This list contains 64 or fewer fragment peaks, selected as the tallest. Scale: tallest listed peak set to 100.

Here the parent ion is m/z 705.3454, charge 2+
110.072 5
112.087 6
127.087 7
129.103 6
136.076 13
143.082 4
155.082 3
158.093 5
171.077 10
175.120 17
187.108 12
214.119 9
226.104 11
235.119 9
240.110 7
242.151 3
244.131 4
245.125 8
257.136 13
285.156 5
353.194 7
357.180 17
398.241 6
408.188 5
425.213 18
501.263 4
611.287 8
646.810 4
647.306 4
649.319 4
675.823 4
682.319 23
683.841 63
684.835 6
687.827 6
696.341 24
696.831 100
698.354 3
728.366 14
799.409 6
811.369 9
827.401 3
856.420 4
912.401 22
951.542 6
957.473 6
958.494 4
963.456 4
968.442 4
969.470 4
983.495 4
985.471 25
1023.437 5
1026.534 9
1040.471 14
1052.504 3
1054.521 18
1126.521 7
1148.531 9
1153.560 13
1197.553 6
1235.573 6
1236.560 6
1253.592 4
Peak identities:
| m/z | ion |
|---|---|
| 112.087 | R-NH3 immonium |
| 136.076 | Y immonium |
| 158.093 | y1-NH3 |
| 175.120 | y1 |
| 240.110 | b2-NH3 |
| 242.151 | internal LQ |
| 245.125 | y2-NH3 |
| 257.136 | b2 |
| 353.194 | b3-NH3 |
| 408.188 | y3-NH3 |
| 425.213 | y3 |
| 611.287 | y5 |
| 646.810 | y11-NH3++ |
| 647.306 | y11-NH3++ 13C |
| 682.319 | y6 |
| 696.341 | precursor-H2O++ |
| 696.831 | precursor-NH3++ |
| 728.366 | b6 |
| 799.409 | b7 |
| 811.369 | y7 |
| 856.420 | b8 |
| 912.401 | y8 |
| 957.473 | a9 |
| 968.442 | b9-NH3 |
| 985.471 | b9 |
| 1023.437 | y9-NH3 |
| 1040.471 | y9 |
| 1148.531 | b10 |
| 1153.560 | y10 |
| 1235.573 | b11 |
Sequence: (carb)-GRLQTEAGEYSR (prob. 80%)

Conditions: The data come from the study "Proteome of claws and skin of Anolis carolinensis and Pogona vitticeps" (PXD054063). The study's record names Anolis carolinensis and Pogona vitticeps. Experimental condition: material: back skin. Enzymatic digestion was performed using trypsin. Instrument: Orbitrap Exploris 480; fragmentation: HCD.